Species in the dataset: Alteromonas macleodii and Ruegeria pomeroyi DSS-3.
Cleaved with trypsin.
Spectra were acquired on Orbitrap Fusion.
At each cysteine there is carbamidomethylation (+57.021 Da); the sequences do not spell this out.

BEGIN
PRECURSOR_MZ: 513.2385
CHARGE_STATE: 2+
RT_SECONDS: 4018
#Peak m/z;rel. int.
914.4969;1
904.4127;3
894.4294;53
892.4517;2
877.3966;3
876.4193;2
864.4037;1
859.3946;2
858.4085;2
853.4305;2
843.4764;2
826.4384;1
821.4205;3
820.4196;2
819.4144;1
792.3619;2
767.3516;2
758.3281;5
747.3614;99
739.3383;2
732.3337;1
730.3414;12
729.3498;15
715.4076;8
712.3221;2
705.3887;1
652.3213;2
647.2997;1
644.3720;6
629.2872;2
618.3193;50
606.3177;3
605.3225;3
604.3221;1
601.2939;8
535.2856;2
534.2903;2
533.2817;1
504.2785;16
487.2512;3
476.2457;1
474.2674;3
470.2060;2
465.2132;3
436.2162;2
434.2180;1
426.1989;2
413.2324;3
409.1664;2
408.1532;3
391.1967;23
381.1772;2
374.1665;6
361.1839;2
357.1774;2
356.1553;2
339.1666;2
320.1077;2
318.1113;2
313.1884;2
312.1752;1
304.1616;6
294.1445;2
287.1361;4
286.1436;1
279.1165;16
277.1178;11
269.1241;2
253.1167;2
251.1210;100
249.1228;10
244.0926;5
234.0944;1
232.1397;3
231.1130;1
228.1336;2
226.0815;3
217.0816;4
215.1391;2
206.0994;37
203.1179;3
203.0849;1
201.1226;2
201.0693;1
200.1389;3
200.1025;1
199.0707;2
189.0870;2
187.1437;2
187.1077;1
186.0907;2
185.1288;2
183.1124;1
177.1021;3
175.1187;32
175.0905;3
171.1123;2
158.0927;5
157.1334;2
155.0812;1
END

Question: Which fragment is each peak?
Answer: 175.1187 -> y1 +R; 304.1616 -> y2 +E; 391.1967 -> y3 +S; 504.2785 -> y4 +L; 618.3193 -> y5 +N; 747.3614 -> y6 +E; 894.4294 -> y7 +F; 279.1165 -> b2 +MF; 408.1532 -> b3 +E; 158.0927 -> y1-NH3; 287.1361 -> y2-NH3; 374.1665 -> y3-NH3; 487.2512 -> y4-NH3; 601.2939 -> y5-NH3; 729.3498 -> y6-H2O; 730.3414 -> y6-NH3; 876.4193 -> y7-H2O; 877.3966 -> y7-NH3; 251.1210 -> a2; 183.1124 -> internal-LS-H2O; 189.0870 -> internal-SE-CO; 199.0707 -> internal-SE-H2O; 200.1389 -> internal-NL-CO; 201.1226 -> internal-LS; 217.0816 -> internal-SE; 226.0815 -> internal-EN-H2O; 228.1336 -> internal-NL; 244.0926 -> internal-EN; 249.1228 -> internal-FE-CO; 277.1178 -> internal-FE; 339.1666 -> internal-ENL-H2O; 357.1774 -> internal-ENL

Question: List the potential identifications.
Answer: MFENLSER (prob. 99%)